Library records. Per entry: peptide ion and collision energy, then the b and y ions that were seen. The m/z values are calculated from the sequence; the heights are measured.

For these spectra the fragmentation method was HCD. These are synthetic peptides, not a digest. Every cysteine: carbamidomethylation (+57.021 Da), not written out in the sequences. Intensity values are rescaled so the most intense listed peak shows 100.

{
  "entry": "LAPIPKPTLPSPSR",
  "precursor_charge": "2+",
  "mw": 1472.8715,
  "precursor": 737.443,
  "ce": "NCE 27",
  "peaks": [[645.382,100,"y12++"],[1079.621,85,"y10+"],[540.314,63,"y10++"],[854.473,37,"y8+"],[282.181,26,"b3+"],[680.901,15,"y13++"],[395.265,10,"b4+"],[543.289,7,"y5+"],[427.740,6,"y8++"],[1289.758,6,"y12+"],[185.128,4,"b2+"],[982.568,3,"y9+"],[1192.705,3,"y11+"],[596.856,2,"y11++"],[931.598,2,"b9+"],[175.119,2,"y1+"],[491.788,1,"y9++"],[757.420,1,"y7+"],[620.413,1,"b6+"],[359.204,1,"y3+"]]
}

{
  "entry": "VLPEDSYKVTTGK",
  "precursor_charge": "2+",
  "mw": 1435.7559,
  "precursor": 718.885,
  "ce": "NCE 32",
  "peaks": [[612.809,100,"y11++"],[1224.611,25,"y11+"],[998.515,13,"y9+"],[1127.558,9,"y10+"],[669.351,8,"y12++"],[883.488,6,"y8+"],[406.230,6,"y4+"],[213.160,5,"b2+"],[204.134,5,"y2+"],[505.298,4,"y5+"],[147.113,4,"y1+"],[499.761,4,"y9++"],[305.182,4,"y3+"],[564.283,4,"y10++"],[633.393,4,"y6+"]]
}

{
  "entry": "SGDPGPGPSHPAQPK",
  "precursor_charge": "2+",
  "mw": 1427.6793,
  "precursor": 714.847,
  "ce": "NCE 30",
  "peaks": [[585.307,100,"y12++"],[508.270,21,"y10++"],[244.166,18,"y2+"],[540.314,11,"y5+"],[1185.528,9,"b13+"],[536.780,9,"y11++"],[1015.532,8,"y10+"],[861.458,6,"y8+"],[1072.553,5,"y11+"],[414.162,4,"b5+"],[260.088,4,"b3+"],[889.380,4,"b10+"],[918.479,3,"y9+"],[642.820,3,"y13++"],[568.236,2,"b7+"],[1169.606,2,"y12+"],[677.373,2,"y6+"],[431.233,2,"y8++"],[1057.470,1,"b12+"],[357.140,1,"b4+"],[372.224,1,"y3+"],[147.113,1,"y1+"],[593.268,1,"b13++"],[511.215,1,"b6+"],[641.794,1,"b14++"],[145.061,1,"b2+"],[459.743,1,"y9++"],[443.261,1,"y4+"],[752.321,1,"b9+"],[764.405,1,"y7+"],[671.331,1,"y14++"]]
}

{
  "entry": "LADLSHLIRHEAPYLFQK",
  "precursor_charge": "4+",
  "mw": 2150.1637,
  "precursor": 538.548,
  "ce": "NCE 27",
  "peaks": [[680.034,100,"y17+++"],[656.355,78,"y16+++"],[185.128,12,"b2+"],[398.224,12,"y6++"],[678.873,12,"b12++"],[618.012,8,"y15+++"],[808.931,8,"b14++"],[795.440,7,"y6+"],[580.318,5,"y14+++"],[452.918,5,"b12+++"],[701.385,5,"y11++"],[757.928,4,"y12++"],[535.324,4,"y4+"],[551.307,4,"y13+++"],[643.354,4,"b11++"],[869.973,3,"y14++"],[422.240,3,"y3+"],[866.477,3,"y7+"],[698.387,3,"y5+"],[147.113,3,"y1+"],[300.155,3,"b3+"],[826.457,2,"y13++"],[865.473,2,"b15++"],[637.330,2,"b6+"],[275.171,2,"y2+"],[750.414,2,"b7+"],[429.239,2,"b11+++"],[644.844,1,"y10++"],[539.623,1,"b14+++"]]
}

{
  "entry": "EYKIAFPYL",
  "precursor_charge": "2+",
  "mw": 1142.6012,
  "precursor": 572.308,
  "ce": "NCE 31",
  "peaks": [[392.218,100,"y3+"],[752.398,97,"b6+"],[295.165,82,"y2+"],[132.102,64,"y1+"],[605.329,26,"b5+"],[539.286,21,"y4+"],[851.503,14,"y7+"],[425.229,12,"b7++"],[534.292,11,"b4+"],[1012.514,8,"b8+"],[293.113,7,"b2+"],[849.451,7,"b7+"],[421.208,5,"b3+"]]
}

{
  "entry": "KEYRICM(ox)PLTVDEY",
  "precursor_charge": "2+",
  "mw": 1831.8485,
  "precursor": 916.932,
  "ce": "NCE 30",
  "peaks": [[761.873,100,"b12++"],[654.826,82,"b10++"],[604.302,70,"b9++"],[997.459,65,"b7+"],[826.395,60,"b13++"],[704.360,32,"b11++"],[1207.596,30,"b9+"],[836.404,29,"y7+"],[499.233,28,"b7++"],[182.081,27,"y1+"],[426.151,18,"y3+"],[577.309,17,"b4+"],[547.760,14,"b8++"],[311.124,13,"y2+"],[850.424,12,"b6+"],[1308.644,10,"b10+"],[626.267,7,"y5+"],[258.145,7,"b2+"],[525.219,6,"y4+"]]
}

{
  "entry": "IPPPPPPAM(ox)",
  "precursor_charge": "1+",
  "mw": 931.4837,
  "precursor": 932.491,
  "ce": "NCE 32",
  "peaks": [[528.249,100,"y5+"],[625.301,85,"y6+"],[722.354,66,"y7+"],[431.196,45,"y4+"],[819.407,20,"y8+"],[334.143,11,"y3+"],[405.250,9,"b4+"],[211.144,6,"b2+"],[308.197,5,"b3+"],[166.053,4,"y1+"],[502.302,4,"b5+"],[237.090,2,"y2+"]]
}

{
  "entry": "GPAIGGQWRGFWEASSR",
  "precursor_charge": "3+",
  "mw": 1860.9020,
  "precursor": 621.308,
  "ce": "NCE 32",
  "peaks": [[762.361,100,"y13++"],[818.903,54,"y14++"],[854.421,44,"y15++"],[226.119,31,"b3+"],[155.081,21,"b2+"],[733.850,16,"y12++"],[175.119,9,"y1+"],[420.220,6,"y4+"],[641.310,5,"y10++"],[735.342,3,"y6+"],[939.432,2,"y8+"],[339.203,2,"b4+"],[549.263,1,"y5+"],[980.506,1,"b10+"],[548.270,1,"y9++"]]
}